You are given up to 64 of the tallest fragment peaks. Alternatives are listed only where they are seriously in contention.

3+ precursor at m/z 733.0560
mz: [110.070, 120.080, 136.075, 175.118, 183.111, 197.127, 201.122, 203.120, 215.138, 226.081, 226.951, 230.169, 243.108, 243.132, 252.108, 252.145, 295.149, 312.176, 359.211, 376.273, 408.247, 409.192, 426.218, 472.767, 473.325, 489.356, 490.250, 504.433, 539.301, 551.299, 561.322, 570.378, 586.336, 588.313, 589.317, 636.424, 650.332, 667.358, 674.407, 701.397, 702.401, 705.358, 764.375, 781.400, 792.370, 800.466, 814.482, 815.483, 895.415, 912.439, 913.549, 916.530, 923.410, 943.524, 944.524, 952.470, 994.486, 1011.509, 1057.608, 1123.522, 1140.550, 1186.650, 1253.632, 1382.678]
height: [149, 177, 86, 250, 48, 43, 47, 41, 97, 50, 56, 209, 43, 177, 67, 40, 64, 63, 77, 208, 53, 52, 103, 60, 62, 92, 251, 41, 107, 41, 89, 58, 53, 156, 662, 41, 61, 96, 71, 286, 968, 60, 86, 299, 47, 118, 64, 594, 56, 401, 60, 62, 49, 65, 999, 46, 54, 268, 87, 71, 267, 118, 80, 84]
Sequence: [TMT6plex]-EMVLLEIEVMNQLNHR
How sure: firm, 99%
Molecular formula: C92[13C]4H162N25[15N]O28S2 | Calculated mass: 2196.1598 Da | Precursor error: -6.2 ppm | Intensity explained: 76% | Bonds covered: 15 of 15 | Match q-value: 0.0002 | Observed mass: 2196.146 Da
Annotated peaks: 944.524 -> b6, 702.401 -> b4, 589.317 -> b3, 815.483 -> b5, 912.439 -> y7, 781.400 -> y6, 1011.509 -> y8, 1140.550 -> y9, 490.250 -> b2, 175.118 -> y1, 230.169 -> intact tag, 243.132 -> internal-LE, 110.070 -> Imm-H, 1186.650 -> b8, 539.301 -> y4, 426.218 -> y3, 215.138 -> internal-LE-28, 667.358 -> y5, 561.322 -> a3, 1057.608 -> b7, 764.375 -> y6-17, 1382.678 -> y11, 1253.632 -> y10, 359.211 -> b1, 1123.522 -> y9-17, 674.407 -> a4, 252.108 -> internal-NH, 295.149 -> y2-17, 312.176 -> y2, 916.530 -> a6, 650.332 -> y5-17, 895.415 -> y7-17, 994.486 -> y8-17, 409.192 -> y3-17, 243.108 -> internal-NQ

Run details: Cleavage enzyme: trypsin. Ions fragmented via HCD.